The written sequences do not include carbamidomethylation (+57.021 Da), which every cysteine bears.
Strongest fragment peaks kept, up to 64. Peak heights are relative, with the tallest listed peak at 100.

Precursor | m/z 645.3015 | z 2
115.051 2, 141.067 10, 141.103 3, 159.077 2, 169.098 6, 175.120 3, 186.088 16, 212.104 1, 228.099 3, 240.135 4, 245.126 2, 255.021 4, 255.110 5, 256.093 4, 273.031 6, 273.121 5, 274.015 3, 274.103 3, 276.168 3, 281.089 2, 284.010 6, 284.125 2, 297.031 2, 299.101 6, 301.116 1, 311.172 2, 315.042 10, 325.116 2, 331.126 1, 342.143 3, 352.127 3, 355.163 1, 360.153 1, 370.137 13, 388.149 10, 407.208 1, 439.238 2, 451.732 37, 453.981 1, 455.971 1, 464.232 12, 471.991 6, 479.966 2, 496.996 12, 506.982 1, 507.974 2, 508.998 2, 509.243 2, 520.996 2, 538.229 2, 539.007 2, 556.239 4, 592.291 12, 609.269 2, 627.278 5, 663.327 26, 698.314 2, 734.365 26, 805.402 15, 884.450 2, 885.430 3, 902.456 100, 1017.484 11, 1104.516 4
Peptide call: GGASDPAAAQGMTR (very high, 99%)
Modifications: none; Precursor mass error: +4.2 ppm; Matched intensity: 81%; Bonds covered: 12 of 13; From protein: Complexin-4 (CPLX4, Q7Z7G2); Stretches of unproven order: none
Peak identities: y9 (902.456), y9 2+ (451.732), y7 (734.365), y6 (663.327), b3 (186.088), y8 (805.402), b5-H2O (370.137), y5 (592.291), y4 (464.232), y10 (1017.484), b5 (388.149), int(AS-H2O) (141.067), int(PA) (169.098), b4 (273.121), b8 (627.278), b4-H2O (255.110), int(PAA) (240.135), b7 (556.239), int(ASD-H2O) (256.093), y11 (1104.516), int(PA-CO) (141.103), int(ASD) (274.103), y9-NH3 (885.430), y1 (175.120), y2 (276.168), a4 (245.126), int(PAAA) (311.172), int(AS) (159.077), int(DPA) (284.125), b9 (698.314), b7-H2O (538.229), b2 (115.051), y9-H2O (884.450), b8-H2O (609.269), y10 2+ (509.243), int(DPAA) (355.163), y3 (407.208), a5 (360.153), int(GASD) (331.126)

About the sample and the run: The sample under study is from Homo sapiens. Dissociation method: HCD.